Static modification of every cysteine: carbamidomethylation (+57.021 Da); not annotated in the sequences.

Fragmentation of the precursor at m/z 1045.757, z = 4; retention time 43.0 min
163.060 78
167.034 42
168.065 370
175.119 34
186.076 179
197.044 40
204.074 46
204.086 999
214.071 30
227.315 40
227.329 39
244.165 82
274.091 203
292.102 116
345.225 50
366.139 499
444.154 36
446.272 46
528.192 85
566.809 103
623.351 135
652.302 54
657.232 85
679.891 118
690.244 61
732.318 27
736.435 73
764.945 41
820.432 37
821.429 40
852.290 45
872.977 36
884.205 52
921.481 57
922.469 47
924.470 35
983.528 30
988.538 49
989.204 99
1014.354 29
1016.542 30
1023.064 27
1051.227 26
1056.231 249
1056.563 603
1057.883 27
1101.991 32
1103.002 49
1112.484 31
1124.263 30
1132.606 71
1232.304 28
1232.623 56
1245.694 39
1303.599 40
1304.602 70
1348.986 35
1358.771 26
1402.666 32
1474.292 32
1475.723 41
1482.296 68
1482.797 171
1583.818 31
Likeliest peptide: LSLHRPALEDLLLGSEANLTCTLTGLR plus an N-glycan near 1216 Da; its composition is open, probability 0.90
Precursor neutral mass: 4178.999 Da
Annotated peaks: 168.065 -> HexNAc-2H2O | 175.119 -> y_1 | 186.076 -> HexNAc-H2O | 204.086 -> HexNAc | 345.225 -> y_3 | 366.139 -> HexHexNAc | 446.272 -> y_4 | 528.192 -> Hex2HexNAc | 566.809 -> b_10++ | 623.351 -> b_11++ | 679.891 -> b_12++ | 736.435 -> b_13++ | 764.945 -> b_14++ | 820.432 -> y_7 | 872.977 -> b_16++ | 921.481 -> y_8 | 988.538 -> Y0+++ | 1056.231 -> Y1+++ | 1056.563 -> Y1+++ isotope | 1132.606 -> b_10 | 1245.694 -> b_11 | 1358.771 -> b_12 | 1475.723 -> y_14-NH3 | 1482.296 -> Y0++ | 1482.797 -> Y0++ isotope

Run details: Experimental condition: material: plasma. The sample was digested using trypsin. Ions fragmented via HCD.